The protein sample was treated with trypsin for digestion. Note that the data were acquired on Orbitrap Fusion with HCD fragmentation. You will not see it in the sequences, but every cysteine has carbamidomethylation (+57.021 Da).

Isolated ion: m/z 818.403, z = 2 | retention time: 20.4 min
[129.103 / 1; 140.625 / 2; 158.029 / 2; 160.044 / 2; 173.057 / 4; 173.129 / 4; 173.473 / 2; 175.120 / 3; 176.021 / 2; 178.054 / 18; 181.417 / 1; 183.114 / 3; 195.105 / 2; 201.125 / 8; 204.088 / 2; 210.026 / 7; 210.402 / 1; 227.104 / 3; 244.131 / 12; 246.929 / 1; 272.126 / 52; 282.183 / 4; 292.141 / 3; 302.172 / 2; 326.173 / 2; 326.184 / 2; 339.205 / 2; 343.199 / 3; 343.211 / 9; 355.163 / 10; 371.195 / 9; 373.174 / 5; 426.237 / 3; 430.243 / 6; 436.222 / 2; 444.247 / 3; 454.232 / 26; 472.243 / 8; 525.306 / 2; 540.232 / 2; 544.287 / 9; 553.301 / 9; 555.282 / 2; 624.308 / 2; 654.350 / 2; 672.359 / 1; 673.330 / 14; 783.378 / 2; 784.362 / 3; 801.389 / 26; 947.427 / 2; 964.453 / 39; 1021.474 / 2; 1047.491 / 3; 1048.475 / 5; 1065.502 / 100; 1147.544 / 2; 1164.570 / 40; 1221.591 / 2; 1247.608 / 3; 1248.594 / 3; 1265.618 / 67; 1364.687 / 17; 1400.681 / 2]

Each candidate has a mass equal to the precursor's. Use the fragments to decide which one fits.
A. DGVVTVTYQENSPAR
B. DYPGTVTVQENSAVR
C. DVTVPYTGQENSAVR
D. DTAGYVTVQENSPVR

Option A. Looking at matched b and y ions, we get 16 for A, 1 for B, 2 for C and 1 for D.

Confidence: 99%
Assignments: b_2+ (173.06) | int VT-CO (173.13) | y_1+ (175.12) | int VT-H2O (183.11) | int VT (201.13) | a_3+ (244.13) | b_3+ (272.13) | int TVT (302.17) | y_3-NH3+ (326.18) | a_4+ (343.20) | y_3+ (343.21) | b_4+ (371.20) | y_4+ (430.24) | a_5+ (444.25) | b_5-H2O+ (454.23) | b_5+ (472.24) | y_5+ (544.29) | b_6-H2O+ (553.30) | y_11-H2O++ (624.31) | b_7-H2O+ (654.35) | b_7+ (672.36) | y_6+ (673.33) | y_7-H2O+ (783.38) | y_7-NH3+ (784.36) | y_7+ (801.39) | y_8-NH3+ (947.43) | y_8+ (964.45) | y_9-H2O+ (1047.49) | y_9-NH3+ (1048.48) | y_9+ (1065.50) | y_10-NH3+ (1147.54) | y_10+ (1164.57) | y_11-H2O+ (1247.61) | y_11-NH3+ (1248.59) | y_11+ (1265.62) | y_12+ (1364.69)